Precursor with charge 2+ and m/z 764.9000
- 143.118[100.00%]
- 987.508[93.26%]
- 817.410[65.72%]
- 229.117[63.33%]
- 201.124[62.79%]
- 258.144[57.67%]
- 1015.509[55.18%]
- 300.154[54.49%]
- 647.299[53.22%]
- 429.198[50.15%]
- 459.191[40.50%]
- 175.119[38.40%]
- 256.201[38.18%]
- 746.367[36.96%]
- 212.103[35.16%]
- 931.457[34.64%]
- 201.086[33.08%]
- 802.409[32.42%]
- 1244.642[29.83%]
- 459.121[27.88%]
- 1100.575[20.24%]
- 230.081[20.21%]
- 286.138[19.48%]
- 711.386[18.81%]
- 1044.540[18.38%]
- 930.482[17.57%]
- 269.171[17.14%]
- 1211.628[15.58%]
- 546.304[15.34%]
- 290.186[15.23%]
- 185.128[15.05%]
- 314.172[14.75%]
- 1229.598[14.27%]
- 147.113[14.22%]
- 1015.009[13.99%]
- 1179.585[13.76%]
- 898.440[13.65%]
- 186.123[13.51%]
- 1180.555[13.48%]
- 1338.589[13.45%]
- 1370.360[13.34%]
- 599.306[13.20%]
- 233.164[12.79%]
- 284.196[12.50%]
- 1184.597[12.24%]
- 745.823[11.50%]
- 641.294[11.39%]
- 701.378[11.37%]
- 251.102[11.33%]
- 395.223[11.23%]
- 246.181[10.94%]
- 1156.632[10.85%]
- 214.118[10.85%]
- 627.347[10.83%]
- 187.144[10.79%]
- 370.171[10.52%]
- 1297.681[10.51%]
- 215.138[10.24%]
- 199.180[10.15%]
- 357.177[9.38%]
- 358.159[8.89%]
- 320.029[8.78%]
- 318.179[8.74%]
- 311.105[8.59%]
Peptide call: DLAEIGIAVGNN[Deamidated]DVK
Match confidence: low, 55%
Other candidates: DLAEIGIAVGN[Deamidated]NDVK (low, 45%)
The fragments leave the site open.
Protein: Kinesin-1 heavy chain (KIF5B, P33176)
Residues: 561-575
Taxon: Homo sapiens
Peak identities (top candidate): 147.113: y1 +K; 246.181: y2 +V; 647.299: y6; 746.367: y7 +V; 817.410: y8 +A; 930.482: y9 +I; 987.508: y10 +G; 229.117: b2 +DL; 300.154: b3 +A; 429.198: b4 +E; 599.306: b6 +IG; 1211.628: y12-H2O; 201.124: a2; 284.196: internal IGI; 314.172: internal LAE

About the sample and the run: This sample is of Homo sapiens origin. Sample details: strain: U2OS; material: whole cell lysate; method: SILAC (light vs heavy arginine), Q Exactive Top10 DDA. Protease: trypsin. Fragmentation | HCD.